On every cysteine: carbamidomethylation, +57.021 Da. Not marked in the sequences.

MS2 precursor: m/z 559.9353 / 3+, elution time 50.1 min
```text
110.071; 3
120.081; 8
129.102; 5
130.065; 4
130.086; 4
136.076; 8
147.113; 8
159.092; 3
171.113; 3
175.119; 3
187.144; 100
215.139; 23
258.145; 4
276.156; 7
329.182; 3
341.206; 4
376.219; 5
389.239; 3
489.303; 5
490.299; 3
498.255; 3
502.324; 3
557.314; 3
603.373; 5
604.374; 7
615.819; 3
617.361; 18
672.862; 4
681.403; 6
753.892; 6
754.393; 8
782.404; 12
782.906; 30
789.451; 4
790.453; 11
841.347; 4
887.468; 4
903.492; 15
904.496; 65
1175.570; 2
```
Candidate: ICDQW[+15.9949]DNLGALTQK
Certainty: 0.35
Competing matches: other - 0.65
Observed mass: 1676.784 Da
Peak annotations:
```text
110.071; 3 = ?
120.081; 8 = ?
129.102; 5 = y1-H2O
130.065; 4 = ?
130.086; 4 = y1-NH3
136.076; 8 = ?
147.113; 8 = y1
159.092; 3 = imm(W)
171.113; 3 = ?
175.119; 3 = ?
187.144; 100 = ?
215.139; 23 = ?
258.145; 4 = y2-NH3
276.156; 7 = ?
329.182; 3 = ?
341.206; 4 = ?
376.219; 5 = y3
389.239; 3 = ?
489.303; 5 = y4
490.299; 3 = ?
498.255; 3 = ?
502.324; 3 = ?
557.314; 3 = ?
603.373; 5 = ?
604.374; 7 = ?
615.819; 3 = ?
617.361; 18 = y6
672.862; 4 = ?
681.403; 6 = ?
753.892; 6 = ?
754.393; 8 = ?
782.404; 12 = ?
782.906; 30 = ?
789.451; 4 = ?
790.453; 11 = ?
841.347; 4 = ?
887.468; 4 = ?
903.492; 15 = ?
904.496; 65 = ?
1175.570; 2 = ?
```

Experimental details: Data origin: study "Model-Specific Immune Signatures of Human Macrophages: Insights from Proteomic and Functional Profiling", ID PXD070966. The sample analysed here came from Homo sapiens. Conditions of this sample: material: PBMC-derived macrophages; treatment: IFN-gamma; dose: 10 ng/mL; time: 48 h; medium: RPMI-1640 with 5% human serum and M-CSF. Protease for the digest: trypsin. Setup: Orbitrap Exploris 480, HCD.